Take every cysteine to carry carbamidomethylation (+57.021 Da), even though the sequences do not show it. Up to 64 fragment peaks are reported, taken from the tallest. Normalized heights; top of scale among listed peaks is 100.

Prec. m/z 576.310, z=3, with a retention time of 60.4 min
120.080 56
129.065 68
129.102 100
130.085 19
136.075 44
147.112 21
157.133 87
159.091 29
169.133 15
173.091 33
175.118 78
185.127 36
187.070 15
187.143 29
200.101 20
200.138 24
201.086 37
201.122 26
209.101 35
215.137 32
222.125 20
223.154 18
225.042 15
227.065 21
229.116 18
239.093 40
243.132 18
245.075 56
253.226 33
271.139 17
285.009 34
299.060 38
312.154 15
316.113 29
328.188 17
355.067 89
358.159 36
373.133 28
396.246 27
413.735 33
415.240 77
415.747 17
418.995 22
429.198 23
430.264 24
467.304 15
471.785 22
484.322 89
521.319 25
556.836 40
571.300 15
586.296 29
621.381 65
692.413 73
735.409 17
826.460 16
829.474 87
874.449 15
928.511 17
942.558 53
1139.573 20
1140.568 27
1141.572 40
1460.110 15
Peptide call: GAEDIEAVIHAHPLVR
Estimated confidence: confident, 99%
Other candidates: nothing close
Formula: C76H123N23O23
Matched intensity: 36%
Protein: Iron-containing redox enzyme family protein (NITMOv2_2372, A0A0K2GDV4)
Residues: 164-179
Organism: Nitrospira moscoviensis
Peak identities: b2 (129.065) | y1 (175.118) | internal AED (316.113) | internal EDI (358.159) | b4 (373.133) | y7^2 (415.240) | internal AEDI (429.198) | y8^2 (471.785) | y4 (484.322) | y9^2 (521.319) | y10^2 (556.836) | y5 (621.381) | y6 (692.413) | y13^2 (735.409) | y7 (829.474) | y8 (942.558)

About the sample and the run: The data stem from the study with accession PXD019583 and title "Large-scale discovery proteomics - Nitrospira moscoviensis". The sample is from Nitrospira moscoviensis. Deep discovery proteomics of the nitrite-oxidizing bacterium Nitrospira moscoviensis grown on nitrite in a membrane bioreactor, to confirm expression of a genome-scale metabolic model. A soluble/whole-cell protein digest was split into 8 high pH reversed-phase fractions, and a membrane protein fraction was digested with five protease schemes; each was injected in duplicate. Digestion of the proteins employed trypsin. The data come from Q Exactive.